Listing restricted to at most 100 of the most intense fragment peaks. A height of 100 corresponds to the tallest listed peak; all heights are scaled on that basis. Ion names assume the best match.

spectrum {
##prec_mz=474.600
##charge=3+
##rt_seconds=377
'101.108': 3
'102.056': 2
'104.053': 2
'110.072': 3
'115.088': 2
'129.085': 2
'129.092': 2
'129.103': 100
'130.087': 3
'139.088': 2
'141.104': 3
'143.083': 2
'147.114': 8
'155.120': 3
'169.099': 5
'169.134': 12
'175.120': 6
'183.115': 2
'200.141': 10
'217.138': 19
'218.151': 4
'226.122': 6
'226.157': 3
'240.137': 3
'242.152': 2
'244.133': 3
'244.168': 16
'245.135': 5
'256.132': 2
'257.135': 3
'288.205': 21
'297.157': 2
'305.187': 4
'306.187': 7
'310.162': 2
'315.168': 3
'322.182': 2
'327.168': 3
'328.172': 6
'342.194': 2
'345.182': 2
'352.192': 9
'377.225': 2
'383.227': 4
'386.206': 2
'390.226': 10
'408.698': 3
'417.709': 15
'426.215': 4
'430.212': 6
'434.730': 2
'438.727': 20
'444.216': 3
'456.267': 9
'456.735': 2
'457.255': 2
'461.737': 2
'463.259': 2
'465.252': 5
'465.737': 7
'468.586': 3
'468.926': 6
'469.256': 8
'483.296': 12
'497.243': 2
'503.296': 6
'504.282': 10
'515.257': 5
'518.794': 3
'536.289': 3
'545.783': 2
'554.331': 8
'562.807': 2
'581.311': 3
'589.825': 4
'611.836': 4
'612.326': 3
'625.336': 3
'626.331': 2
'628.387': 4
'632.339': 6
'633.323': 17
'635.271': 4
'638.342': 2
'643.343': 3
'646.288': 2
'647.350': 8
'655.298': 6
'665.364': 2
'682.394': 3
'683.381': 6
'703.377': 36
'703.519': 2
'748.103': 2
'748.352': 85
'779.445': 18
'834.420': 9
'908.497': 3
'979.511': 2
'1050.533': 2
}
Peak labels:
mz,ion
147.114,y1
244.168,y2
483.296,y5
242.152,y5(2+)
554.331,y6
682.394,y7
779.445,y8
390.226,y8(2+)
908.497,y9
518.794,y10(2+)
611.836,y12(2+)
647.350,y13(2+)
200.141,b2
386.206,b4
643.343,b6
322.182,b6(2+)
434.730,b8(2+)
589.825,b12(2+)
638.342,b13(2+)
129.103,y1-H2O
130.087,y1-NH3
226.157,y2-H2O
665.364,y7-NH3
183.115,b2-NH3
625.336,b6-H2O
426.215,b8-NH3(2+)
461.737,b9-NH3(2+)
545.783,b11-NH3(2+)
581.311,b12-NH3(2+)
101.108,a1
468.926,precursor-NH3(3+)
240.137,internal APA
297.157,internal PQA
465.252,internal PQAPA
536.289,internal PQAPAA
102.056,imm. E
Assignment: KAADKEPQAPAAPK
Confidence in the match: secure, 98%
Modifications: none
Molecular formula: C62H104N18O20
Monoisotopic mass: 1420.7674 Da
Matched intensity: 38%
Bonds covered: 10 of 13
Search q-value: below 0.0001
Protein match: Thioredoxin reductase (C3Y92_14245, A0A4P6HQA0)
Location: 11-24
Observed mass: 1420.778 Da
Probably mixed in: AKDESREI [z=2] - b3 315.168, y4 504.282, y5 633.323, y6 748.352

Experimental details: Experimental condition: material: cells; genotype: wild type; treatment: electron donor: ethanol; dose: 20 mM; medium: sulfate basal medium with cobalt and vitamin B12; time: mid-exponential phase. Proteins were proteolysed with trypsin. Fragmentation by HCD; spectra measured on Orbitrap Exploris 480.